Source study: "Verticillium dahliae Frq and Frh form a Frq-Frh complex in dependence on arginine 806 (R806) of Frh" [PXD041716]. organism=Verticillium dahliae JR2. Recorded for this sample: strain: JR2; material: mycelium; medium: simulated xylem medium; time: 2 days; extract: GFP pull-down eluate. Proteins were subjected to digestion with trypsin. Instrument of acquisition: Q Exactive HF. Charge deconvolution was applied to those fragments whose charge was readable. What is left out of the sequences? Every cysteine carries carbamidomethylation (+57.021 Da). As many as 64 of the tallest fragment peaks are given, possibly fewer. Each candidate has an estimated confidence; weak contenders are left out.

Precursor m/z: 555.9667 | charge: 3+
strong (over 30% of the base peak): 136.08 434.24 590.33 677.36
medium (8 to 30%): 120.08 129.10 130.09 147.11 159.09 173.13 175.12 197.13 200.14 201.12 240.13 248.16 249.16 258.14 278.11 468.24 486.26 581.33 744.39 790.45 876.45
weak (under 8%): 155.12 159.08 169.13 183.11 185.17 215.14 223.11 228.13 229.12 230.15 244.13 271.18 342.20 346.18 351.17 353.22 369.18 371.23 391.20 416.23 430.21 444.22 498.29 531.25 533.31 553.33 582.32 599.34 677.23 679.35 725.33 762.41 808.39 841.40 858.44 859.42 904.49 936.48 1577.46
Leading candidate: EKEVLYNISGVWTK 0.99
Calculated monoisotopic mass: 1664.8774 Da | Mass error: +0.5 ppm | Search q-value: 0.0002 | Species: Verticillium dahliae
Assigned peaks: 147.11 = y1 +K | 248.16 = y2 +T | 434.24 = y3 +W | 533.31 = y4 +V | 590.33 = y5 +G | 677.36 = y6 +S | 790.45 = y7 +I | 904.49 = y8 +N | 258.14 = b2 +EK | 486.26 = b4 +EV | 599.34 = b5 +L | 762.41 = b6 +Y | 876.45 = b7 +N | 129.10 = y1-18 | 130.09 = y1-17 | 416.23 = y3-18 | 240.13 = b2-18 | 369.18 = b3-18 | 468.24 = b4-18 | 581.33 = b5-18 | 582.32 = b5-17 | 744.39 = b6-18 | 858.44 = b7-18 | 859.42 = b7-17 | 230.15 = a2 | 173.13 = internal IS-28 | 183.11 = internal IS-18 | 200.14 = internal NI-28 | 201.12 = internal IS | 228.13 = internal NI | 229.12 = internal EV | 244.13 = internal SGV | 278.11 = internal YN | 342.20 = internal EVL | 391.20 = internal LYN | 430.21 = internal SGVW | 444.22 = internal GVWT | 136.08 = imm Y | 159.09 = imm W